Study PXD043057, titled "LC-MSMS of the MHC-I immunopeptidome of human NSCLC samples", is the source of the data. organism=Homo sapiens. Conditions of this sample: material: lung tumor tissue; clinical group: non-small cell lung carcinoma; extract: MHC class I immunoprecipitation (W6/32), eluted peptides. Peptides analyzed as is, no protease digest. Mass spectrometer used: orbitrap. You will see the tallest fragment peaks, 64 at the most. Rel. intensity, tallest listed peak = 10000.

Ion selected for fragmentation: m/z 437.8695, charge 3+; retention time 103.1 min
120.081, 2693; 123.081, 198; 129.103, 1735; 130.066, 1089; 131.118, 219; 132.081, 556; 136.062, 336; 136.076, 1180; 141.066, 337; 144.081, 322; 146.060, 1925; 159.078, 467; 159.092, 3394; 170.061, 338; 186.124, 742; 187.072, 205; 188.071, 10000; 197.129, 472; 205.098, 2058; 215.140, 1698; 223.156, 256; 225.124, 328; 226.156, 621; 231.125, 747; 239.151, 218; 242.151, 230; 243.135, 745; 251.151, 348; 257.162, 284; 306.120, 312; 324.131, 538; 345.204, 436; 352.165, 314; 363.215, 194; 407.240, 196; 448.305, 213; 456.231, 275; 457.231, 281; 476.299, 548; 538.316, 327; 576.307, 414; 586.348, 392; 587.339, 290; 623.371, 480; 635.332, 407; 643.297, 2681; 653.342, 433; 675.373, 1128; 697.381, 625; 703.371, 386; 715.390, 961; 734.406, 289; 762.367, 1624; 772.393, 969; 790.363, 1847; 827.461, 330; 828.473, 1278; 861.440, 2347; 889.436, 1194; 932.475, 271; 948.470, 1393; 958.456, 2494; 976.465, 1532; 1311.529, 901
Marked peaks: 120.081 is immonium F; 136.076 is immonium Y; 159.078 is a2; 159.092 is immonium W; 187.072 is b2; 205.098 is y1; 306.120 is b3-H2O; 324.131 is b3; 457.231 is internal HYR; 643.297 is b5; 762.367 is a6; 790.363 is b6; 861.440 is a7; 889.436 is b7; 948.470 is a8; 958.456 is b8-H2O; 976.465 is b8
Top hit: GEHYRFVSMW
Estimated probability: 99%
Mods: none
Protein match: Membralin (TMEM259, Q4ZIN3)
Protein positions: 289-298